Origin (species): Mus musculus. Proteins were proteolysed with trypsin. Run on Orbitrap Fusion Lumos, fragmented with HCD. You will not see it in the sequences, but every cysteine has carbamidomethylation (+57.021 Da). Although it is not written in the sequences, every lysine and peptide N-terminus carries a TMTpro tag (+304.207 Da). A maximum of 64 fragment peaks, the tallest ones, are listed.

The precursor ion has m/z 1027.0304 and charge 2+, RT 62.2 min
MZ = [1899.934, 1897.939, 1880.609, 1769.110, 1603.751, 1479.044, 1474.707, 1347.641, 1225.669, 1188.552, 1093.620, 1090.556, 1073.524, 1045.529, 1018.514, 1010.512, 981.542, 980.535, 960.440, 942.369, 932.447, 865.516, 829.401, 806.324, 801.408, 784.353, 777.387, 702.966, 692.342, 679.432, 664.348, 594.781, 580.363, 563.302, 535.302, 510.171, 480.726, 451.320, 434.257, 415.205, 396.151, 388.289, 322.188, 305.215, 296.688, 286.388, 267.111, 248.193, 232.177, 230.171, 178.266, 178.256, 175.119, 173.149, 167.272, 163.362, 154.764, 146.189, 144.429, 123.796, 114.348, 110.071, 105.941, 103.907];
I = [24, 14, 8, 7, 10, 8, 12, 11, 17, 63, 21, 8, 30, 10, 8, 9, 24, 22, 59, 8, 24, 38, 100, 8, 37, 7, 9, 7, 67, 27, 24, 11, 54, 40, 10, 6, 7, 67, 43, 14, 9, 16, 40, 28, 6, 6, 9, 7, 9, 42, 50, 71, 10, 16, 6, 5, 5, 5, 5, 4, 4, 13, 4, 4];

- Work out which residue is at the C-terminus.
  The residue is lysine (K).

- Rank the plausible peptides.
  EEEHMIDWVEK
How sure: 99%

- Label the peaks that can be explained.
  451.320 y1 | 580.363 y2 | 679.432 y3 | 865.516 y4 | 980.535 y5 | 1093.620 y6 | 434.257 b1 | 563.302 b2 | 692.342 b3 | 829.401 b4 | 960.440 b5 | 480.726 b5^2 | 1073.524 b6 | 1188.552 b7 | 594.781 b7^2 | 801.408 y10-H2O^2 | 535.302 a2 | 664.348 a3 | 932.447 a5 | 1045.529 a6 | 1018.514 prec-NH3^2 | 267.111 EH internal | 396.151 EEH internal | 110.071 imm H | 305.215 whole tag | 981.542 y5+i

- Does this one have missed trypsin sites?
  None were missed.